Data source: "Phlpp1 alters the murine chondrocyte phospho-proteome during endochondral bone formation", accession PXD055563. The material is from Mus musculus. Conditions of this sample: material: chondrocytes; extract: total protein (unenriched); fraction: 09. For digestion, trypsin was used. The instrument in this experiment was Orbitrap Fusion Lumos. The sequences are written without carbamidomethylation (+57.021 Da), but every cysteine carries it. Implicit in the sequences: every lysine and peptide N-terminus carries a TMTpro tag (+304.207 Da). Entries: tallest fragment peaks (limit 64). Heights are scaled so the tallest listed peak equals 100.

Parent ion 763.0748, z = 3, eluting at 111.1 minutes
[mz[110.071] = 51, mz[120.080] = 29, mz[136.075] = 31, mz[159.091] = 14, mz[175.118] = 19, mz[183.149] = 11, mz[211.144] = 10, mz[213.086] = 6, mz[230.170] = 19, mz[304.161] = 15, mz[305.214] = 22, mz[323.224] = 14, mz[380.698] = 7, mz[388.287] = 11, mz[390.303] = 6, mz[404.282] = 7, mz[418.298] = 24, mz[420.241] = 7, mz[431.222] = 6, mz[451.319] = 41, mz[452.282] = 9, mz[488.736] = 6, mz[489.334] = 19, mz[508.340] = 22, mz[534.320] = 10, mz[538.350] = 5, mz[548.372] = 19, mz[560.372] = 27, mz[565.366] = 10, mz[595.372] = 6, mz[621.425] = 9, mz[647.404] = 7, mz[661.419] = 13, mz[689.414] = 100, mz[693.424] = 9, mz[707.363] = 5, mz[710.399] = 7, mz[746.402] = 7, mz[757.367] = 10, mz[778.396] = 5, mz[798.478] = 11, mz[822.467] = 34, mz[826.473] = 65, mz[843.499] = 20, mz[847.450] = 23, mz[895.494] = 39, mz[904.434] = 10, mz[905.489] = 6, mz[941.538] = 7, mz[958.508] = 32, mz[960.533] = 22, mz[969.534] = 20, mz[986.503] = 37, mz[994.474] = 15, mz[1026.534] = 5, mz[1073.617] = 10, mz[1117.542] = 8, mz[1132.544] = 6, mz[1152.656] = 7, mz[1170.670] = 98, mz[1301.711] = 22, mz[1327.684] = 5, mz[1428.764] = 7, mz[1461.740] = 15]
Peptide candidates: {"IAAEHCMPLLTSLLEER": 0.99}
PTMs: only the fixed ones
Error: -0.5 ppm
Bond coverage: 13 of 16
Source protein: Exportin-4 (Xpo4, Q9ESJ0)
Taxon: Mus musculus
Precursor neutral mass: 2286.203 Da
Order not fixed by the main ion series: S12-E15
Marked peaks:
175.118	y_1
304.161	y_2
746.402	y_6
847.450	y_7
960.533	y_8
1073.617	y_9
1170.670	y_10
1301.711	y_11
1461.740	y_12
418.298	b_1
489.334	b_2
560.372	b_3
689.414	b_4
826.473	b_5
986.503	b_6
1117.542	b_7
1327.684	b_9
1152.656	y_10-H2O
390.303	a_1
661.419	a_4
798.478	a_5
958.508	a_6
183.149	internal PL-CO
211.144	internal PL
110.071	Imm-H
305.214	tag ion